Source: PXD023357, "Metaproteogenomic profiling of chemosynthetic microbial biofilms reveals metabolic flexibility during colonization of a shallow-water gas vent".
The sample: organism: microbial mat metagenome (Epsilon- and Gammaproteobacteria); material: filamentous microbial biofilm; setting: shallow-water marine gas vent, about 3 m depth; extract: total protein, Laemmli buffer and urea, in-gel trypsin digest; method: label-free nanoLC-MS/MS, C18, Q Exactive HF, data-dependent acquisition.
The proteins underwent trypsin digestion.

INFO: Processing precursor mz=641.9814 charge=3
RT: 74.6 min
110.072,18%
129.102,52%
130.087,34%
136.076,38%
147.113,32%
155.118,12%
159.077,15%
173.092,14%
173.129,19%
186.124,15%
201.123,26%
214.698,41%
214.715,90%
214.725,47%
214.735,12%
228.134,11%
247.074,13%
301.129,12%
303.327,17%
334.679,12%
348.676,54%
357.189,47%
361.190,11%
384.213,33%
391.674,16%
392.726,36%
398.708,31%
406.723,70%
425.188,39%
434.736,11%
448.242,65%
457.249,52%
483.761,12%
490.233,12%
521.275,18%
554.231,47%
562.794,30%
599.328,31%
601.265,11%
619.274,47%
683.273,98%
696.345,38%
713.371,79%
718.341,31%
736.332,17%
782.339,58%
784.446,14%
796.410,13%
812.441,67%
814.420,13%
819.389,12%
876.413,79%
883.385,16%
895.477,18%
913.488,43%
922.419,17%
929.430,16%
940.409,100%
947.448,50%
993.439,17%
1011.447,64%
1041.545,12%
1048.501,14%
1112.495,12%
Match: KGHYLNVTAGTVEEMM[+15.9949]K (prob. 60%); else KGHYLNVTAGTVEEM[+15.9949]MK (prob. 40%)
The doubt is over which residue is modified.
Observed mass: 1922.922 Da
Fragment ions under the best match: 147.113 (y1 +K) | 425.188 (y3 +MM[+15.9949]) | 554.231 (y4 +E) | 683.273 (y5 +E) | 782.339 (y6 +V) | 391.674 (y6++) | 883.385 (y7 +T) | 940.409 (y8 +G) | 1011.447 (y9 +A) | 1112.495 (y10 +T) | 186.124 (b2 +KG) | 599.328 (b5 +HYL) | 713.371 (b6 +N) | 357.189 (b6++) | 812.441 (b7 +V) | 406.723 (b7++) | 913.488 (b8 +T) | 457.249 (b8++) | 1041.545 (b10 +AG) | 521.275 (b10++) | 129.102 (y1-H2O) | 130.087 (y1-NH3) | 361.190 (y3-CH4SO) | 490.233 (y4-CH4SO) | 619.274 (y5-CH4SO) | 718.341 (y6-CH4SO) | 819.389 (y7-CH4SO) | 876.413 (y8-CH4SO) | 947.448 (y9-CH4SO) | 993.439 (y9-H2O) | 1048.501 (y10-CH4SO) | 696.345 (b6-NH3) | 348.676 (b6-NH3++) | 895.477 (b8-H2O) | 448.242 (b8-H2O++) | 483.761 (b9-H2O++) | 562.794 (b11-H2O++) | 784.446 (a7) | 159.077 (int GT) | 173.092 (int TA) | 173.129 (int VT-CO) | 201.123 (int VT) | 228.134 (int LN) | 301.129 (int HY) | 110.072 (H immonium) | 136.076 (Y immonium)